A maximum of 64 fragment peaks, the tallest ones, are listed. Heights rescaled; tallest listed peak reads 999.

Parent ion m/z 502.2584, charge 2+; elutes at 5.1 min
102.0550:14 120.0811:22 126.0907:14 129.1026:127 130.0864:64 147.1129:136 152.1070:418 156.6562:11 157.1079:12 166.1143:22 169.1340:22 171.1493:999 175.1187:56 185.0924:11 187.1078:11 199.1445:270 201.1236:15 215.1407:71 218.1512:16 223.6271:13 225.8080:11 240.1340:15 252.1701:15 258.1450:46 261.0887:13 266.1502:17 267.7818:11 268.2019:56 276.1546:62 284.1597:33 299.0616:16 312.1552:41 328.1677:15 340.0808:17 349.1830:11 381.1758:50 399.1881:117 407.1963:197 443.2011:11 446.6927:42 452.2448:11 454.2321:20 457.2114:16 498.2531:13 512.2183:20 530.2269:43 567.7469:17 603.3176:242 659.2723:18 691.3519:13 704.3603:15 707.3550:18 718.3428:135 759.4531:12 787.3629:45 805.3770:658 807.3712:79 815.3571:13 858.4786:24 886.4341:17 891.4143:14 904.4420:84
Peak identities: y1 +K 147.1129 | y2 +E 276.1546 | y3 +M 407.1963 | y4 +K[+68.0262] 603.3176 | y5 +D 718.3428 | y6 +S 805.3770 | y7 +V 904.4420 | b2 +VV 199.1445 | y1-H2O 129.1026 | y1-NH3 130.0864 | y2-H2O 258.1450 | y6-H2O 787.3629 | y7-H2O 886.4341 | a2 171.1493 | internal-VS 187.1078 | internal-ME 261.0887 | internal-DK[+68.0262]-CO 284.1597 | internal-DK[+68.0262] 312.1552 | internal-K[+68.0262]M 328.1677 | internal-SDK[+68.0262]-H2O 381.1758 | internal-SDK[+68.0262] 399.1881 | internal-K[+68.0262]ME 457.2114 | internal-VSDK[+68.0262] 498.2531 | internal-SDK[+68.0262]M 530.2269 | imm(E) 102.0550
Top candidate: VVSDK[+68.0262]MEK, confident, 99%
PTMs: crotonylation on K5
Monoisotopic mass: 1002.5056 Da
Precursor error: -3.3 ppm
Matched intensity: 74%
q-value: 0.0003
Protein: Small ribosomal subunit protein uS17 (rpsQ, P0AG65)
Protein positions: 12-19
Taxon: Escherichia coli
Measured neutral mass: 1002.502 Da
Order taken from the database: none

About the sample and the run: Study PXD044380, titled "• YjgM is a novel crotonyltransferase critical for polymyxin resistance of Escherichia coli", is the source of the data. The material is from Escherichia coli. Sample details: material: whole-cell protein; genotype: wild type; extract: crotonyl-lysine peptide enrichment. Proteins were digested with trypsin. Instrument: Q Exactive; fragmentation: HCD.